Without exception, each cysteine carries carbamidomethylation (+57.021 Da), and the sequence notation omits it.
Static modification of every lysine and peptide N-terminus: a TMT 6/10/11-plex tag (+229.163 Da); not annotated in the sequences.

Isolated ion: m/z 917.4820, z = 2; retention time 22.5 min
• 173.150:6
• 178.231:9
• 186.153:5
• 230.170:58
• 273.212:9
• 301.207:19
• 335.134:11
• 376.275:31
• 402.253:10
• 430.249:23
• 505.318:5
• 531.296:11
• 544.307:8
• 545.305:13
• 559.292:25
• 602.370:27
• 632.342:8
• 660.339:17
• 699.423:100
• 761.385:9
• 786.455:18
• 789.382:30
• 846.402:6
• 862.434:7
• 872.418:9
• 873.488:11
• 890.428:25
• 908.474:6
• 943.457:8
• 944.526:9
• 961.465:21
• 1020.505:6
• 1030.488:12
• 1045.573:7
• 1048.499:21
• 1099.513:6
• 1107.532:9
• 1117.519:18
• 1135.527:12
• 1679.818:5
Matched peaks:
- 376.275: y1 +K
- 505.318: y2 +E
- 602.370: y3 +P
- 699.423: y4 +P
- 786.455: y5 +S
- 873.488: y6 +S
- 944.526: y7 +A
- 1045.573: y8 +T
- 301.207: b1 +A
- 430.249: b2 +E
- 559.292: b3 +E
- 660.339: b4 +T
- 789.382: b5 +E
- 890.428: b6 +T
- 961.465: b7 +A
- 1048.499: b8 +S
- 1135.527: b9 +S
- 872.418: b6-H2O
- 943.457: b7-H2O
- 1030.488: b8-H2O
- 1117.519: b9-H2O
- 273.212: a1
- 402.253: a2
- 531.296: a3
- 632.342: a4
- 761.385: a5
- 862.434: a6
- 1020.505: a8
- 1107.532: a9
- 908.474: precursor-H2O 2+
- 230.170: tag ion
Leading candidate: AEETETASSPPEK (confidence 99%)
PTMs: only the fixed ones | Elemental formula: C72[13C]8H130N16[15N]2O30 | Precursor mass error: +4.6 ppm | Matched intensity: 89% | Bonds covered: 12 of 12 | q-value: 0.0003 | Species: Rattus norvegicus | Observed mass: 1832.949 Da | Order not fixed by the main ion series: none

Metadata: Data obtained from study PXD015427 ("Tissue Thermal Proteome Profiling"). Sample: Rattus norvegicus. Proteins were proteolysed with trypsin. For these measurements the instrument was Q Exactive and fragmentation was done by HCD.